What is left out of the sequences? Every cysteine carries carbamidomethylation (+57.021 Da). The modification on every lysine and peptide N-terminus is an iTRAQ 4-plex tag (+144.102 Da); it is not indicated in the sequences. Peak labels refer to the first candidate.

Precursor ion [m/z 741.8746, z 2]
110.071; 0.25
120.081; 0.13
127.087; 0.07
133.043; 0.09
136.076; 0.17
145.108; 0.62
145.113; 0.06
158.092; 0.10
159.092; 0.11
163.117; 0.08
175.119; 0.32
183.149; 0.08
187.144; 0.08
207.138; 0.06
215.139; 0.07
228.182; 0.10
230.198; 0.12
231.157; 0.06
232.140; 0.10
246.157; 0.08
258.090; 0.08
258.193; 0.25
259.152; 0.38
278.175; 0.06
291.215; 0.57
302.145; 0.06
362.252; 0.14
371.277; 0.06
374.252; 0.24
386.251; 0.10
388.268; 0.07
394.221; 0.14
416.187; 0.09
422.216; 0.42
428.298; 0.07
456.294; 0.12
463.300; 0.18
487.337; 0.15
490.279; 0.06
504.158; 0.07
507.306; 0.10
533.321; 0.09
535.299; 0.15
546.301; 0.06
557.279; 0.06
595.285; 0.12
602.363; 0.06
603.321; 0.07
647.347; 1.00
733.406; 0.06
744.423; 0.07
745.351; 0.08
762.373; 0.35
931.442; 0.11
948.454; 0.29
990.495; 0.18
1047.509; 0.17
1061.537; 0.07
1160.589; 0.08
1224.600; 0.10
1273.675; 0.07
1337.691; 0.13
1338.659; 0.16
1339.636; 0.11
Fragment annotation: 175.12 y1 +R; 232.14 y2 +G; 546.30 y5 +LNS; 647.35 y6 +T; 762.37 y7 +N(deam); 948.45 y8 +W; 1061.54 y9 +I; 1224.60 y10 +Y; 259.15 b1 +N; 422.22 b2 +Y; 535.30 b3 +I; 158.09 y1-17; 302.15 y3-17; 416.19 y4-17; 745.35 y7-17; 231.16 a1; 394.22 a2; 507.31 a3; 187.14 internal-TL-28; 215.14 internal-TL; 136.08 Imm-Y; 159.09 Imm-W; 145.11 cleaved tag
Ranked matches:
1) NYIWN(deam)TLNSGR: 0.99
Mods: deamidation on N5
Calculated mass: 1481.7385 Da
Cleavages seen: 8 of 10
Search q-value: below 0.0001
From protein: Citrate synthase (Csl, Q80X68)
Protein's organism: Mus musculus
Precursor neutral mass: 1481.735 Da

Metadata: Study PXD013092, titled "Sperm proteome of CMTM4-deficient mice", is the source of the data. Sampled organism(s): Mus musculus. Protease used: trypsin. The instrument was Q Exactive.